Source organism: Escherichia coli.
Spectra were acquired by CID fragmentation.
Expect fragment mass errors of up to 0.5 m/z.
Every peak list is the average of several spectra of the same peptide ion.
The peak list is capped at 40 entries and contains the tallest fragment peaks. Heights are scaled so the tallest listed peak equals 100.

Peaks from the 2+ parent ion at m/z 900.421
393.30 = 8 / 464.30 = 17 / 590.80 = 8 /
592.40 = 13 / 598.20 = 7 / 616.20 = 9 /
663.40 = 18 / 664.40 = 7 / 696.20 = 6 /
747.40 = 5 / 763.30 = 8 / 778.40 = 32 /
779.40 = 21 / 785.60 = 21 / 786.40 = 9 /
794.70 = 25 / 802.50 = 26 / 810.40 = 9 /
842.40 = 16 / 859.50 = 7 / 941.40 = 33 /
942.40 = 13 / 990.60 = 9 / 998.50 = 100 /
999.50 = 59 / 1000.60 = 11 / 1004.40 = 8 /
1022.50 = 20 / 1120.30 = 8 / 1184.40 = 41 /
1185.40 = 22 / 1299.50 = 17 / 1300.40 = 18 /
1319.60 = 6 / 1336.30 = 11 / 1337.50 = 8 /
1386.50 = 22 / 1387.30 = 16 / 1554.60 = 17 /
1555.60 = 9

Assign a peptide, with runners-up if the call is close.
LVNSSDWGYDAQAFAR (prob. 99%)

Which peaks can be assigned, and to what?
- y3, 393.30
- y4, 464.30
- y5, 592.40
- b6-H2O, 598.20
- b6, 616.20
- y6, 663.40
- y6 iso1, 664.40
- y7, 778.40
- y14^2, 794.70
- b7, 802.50
- b8-NH3, 842.40
- b8, 859.50
- y8, 941.40
- y8 iso1, 942.40
- y9, 998.50
- y9 iso1, 999.50
- b9-H2O, 1004.40
- b9, 1022.50
- b10-NH3, 1120.30
- y10, 1184.40
- y10 iso1, 1185.40
- y11, 1299.50
- b12-NH3, 1319.60
- y12, 1386.50
- y12 iso1, 1387.30
- b14, 1554.60
- b14 iso1, 1555.60

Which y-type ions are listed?
y3, y4, y5, y6, y7, y8, y9, y10, y11, y12 and y14.

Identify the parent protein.
Putative NAD(P)-binding protein YbjT (ybjT, P75822), residues 301 to 316.